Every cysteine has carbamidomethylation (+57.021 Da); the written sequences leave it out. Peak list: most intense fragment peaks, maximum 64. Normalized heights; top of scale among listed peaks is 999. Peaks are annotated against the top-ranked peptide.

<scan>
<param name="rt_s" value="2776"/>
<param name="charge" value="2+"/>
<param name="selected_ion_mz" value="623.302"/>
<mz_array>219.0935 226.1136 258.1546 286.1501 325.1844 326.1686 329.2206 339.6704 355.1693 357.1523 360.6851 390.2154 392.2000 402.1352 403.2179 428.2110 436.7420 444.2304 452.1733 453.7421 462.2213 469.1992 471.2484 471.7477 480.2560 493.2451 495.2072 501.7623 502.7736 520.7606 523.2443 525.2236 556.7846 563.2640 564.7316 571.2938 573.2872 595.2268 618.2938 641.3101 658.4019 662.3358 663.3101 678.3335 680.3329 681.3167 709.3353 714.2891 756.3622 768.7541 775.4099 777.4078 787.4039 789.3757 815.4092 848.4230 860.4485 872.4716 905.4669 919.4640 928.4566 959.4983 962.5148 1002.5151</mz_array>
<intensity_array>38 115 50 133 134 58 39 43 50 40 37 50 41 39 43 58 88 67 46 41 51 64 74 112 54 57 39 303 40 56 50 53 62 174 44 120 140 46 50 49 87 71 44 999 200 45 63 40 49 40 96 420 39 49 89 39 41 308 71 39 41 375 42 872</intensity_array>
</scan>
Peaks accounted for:
m/z 678.3335: y5
m/z 339.6704: y5^2+
m/z 777.4078: y6 +V
m/z 905.4669: y7 +Q
m/z 1002.5151: y8 +P
m/z 501.7623: y8^2+
m/z 469.1992: b4
m/z 493.2451: y8-NH3^2+
m/z 452.1733: b4-NH3
m/z 325.1844: int(PQV)
Top hit: DQPQVPCVFR
Estimated probability: 90%
PTMs: only the fixed ones; Explained intensity: 43%; Bond coverage: 4 of 9; Protein: Arylamine N-acetyltransferase 1 (NAT1, P18440); Residues: 142-151; Species: Homo sapiens; Stretches of unproven order: D1-Q2, P6-R10
Probably mixed in: VWSPLVTEEGK, 2+, precursor 622.83. Ions: y4 462.2213, y5 563.2640, y6 662.3358, y8 872.4716, y9 959.4983

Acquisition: Species: Homo sapiens. Digestion protease: trypsin. Analysis was carried out on autoflex.